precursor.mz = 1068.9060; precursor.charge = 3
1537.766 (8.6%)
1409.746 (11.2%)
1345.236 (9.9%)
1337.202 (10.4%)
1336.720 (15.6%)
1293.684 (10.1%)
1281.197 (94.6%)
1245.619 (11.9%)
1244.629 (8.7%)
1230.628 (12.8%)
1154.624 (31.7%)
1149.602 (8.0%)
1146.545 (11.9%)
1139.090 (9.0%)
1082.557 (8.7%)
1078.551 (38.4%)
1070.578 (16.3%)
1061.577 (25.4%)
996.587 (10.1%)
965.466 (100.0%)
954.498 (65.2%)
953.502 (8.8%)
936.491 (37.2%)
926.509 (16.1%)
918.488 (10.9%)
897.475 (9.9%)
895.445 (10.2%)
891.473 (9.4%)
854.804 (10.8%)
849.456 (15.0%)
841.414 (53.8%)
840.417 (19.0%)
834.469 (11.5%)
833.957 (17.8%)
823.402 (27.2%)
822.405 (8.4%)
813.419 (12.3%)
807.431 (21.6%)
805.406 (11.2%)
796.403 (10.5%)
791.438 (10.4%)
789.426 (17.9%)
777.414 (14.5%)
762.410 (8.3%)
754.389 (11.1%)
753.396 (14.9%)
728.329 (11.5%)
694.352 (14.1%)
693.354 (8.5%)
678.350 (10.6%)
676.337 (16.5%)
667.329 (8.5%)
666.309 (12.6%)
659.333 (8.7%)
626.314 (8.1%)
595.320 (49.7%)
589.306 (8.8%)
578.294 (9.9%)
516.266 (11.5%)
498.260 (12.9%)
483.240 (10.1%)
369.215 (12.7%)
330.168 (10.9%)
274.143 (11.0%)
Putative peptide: SVSLEQPGVWGGLIDLPPTRSPDEVTSVLR 90%
Modified residues: none
Chemical formula: C142H230N38O46
Calculated monoisotopic mass: 3203.6826 Da
Mass error: +4.2 ppm
Cleavages seen: 10 of 29
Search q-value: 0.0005
Taxon: Myxococcus xanthus
Peaks accounted for:
1537.766 (8.6%) (unknown)
1409.746 (11.2%) (y26^2+)
1345.236 (9.9%) (y25^2+)
1337.202 (10.4%) (unknown)
1336.720 (15.6%) (y25-NH3^2+)
1293.684 (10.1%) (unknown)
1281.197 (94.6%) (y24^2+)
1245.619 (11.9%) (unknown)
1244.629 (8.7%) (unknown)
1230.628 (12.8%) (unknown)
1154.624 (31.7%) (y21^2+)
1149.602 (8.0%) (unknown)
1146.545 (11.9%) (unknown)
1139.090 (9.0%) (unknown)
1082.557 (8.7%) (unknown)
1078.551 (38.4%) (unknown)
1070.578 (16.3%) (unknown)
1061.577 (25.4%) (y20^2+)
996.587 (10.1%) (unknown)
965.466 (100.0%) (unknown)
954.498 (65.2%) (unknown)
953.502 (8.8%) (unknown)
936.491 (37.2%) (unknown)
926.509 (16.1%) (unknown)
918.488 (10.9%) (y8)
897.475 (9.9%) (b9)
895.445 (10.2%) (unknown)
891.473 (9.4%) (y16^2+)
854.804 (10.8%) (unknown)
849.456 (15.0%) (unknown)
841.414 (53.8%) (unknown)
840.417 (19.0%) (unknown)
834.469 (11.5%) (unknown)
833.957 (17.8%) (y15^2+)
823.402 (27.2%) (unknown)
822.405 (8.4%) (unknown)
813.419 (12.3%) (unknown)
807.431 (21.6%) (unknown)
805.406 (11.2%) (unknown)
796.403 (10.5%) (unknown)
791.438 (10.4%) (unknown)
789.426 (17.9%) (unknown)
777.414 (14.5%) (y14^2+)
762.410 (8.3%) (unknown)
754.389 (11.1%) (unknown)
753.396 (14.9%) (unknown)
728.329 (11.5%) (unknown)
694.352 (14.1%) (unknown)
693.354 (8.5%) (unknown)
678.350 (10.6%) (unknown)
676.337 (16.5%) (unknown)
667.329 (8.5%) (unknown)
666.309 (12.6%) (unknown)
659.333 (8.7%) (unknown)
626.314 (8.1%) (b6-H2O)
595.320 (49.7%) (unknown)
589.306 (8.8%) (unknown)
578.294 (9.9%) (unknown)
516.266 (11.5%) (b5)
498.260 (12.9%) (b5-H2O)
483.240 (10.1%) (unknown)
369.215 (12.7%) (b4-H2O)
330.168 (10.9%) (SLE internal)
274.143 (11.0%) (b3)

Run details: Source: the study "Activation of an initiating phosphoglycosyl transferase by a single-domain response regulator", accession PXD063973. Species sampled: Myxococcus xanthus DK 1622. Sample conditions: strain: DK1622 background; material: cells. Cleaved with trypsin. The peptide ions were fragmented by HCD; the mass spectrometer was Orbitrap Exploris 480.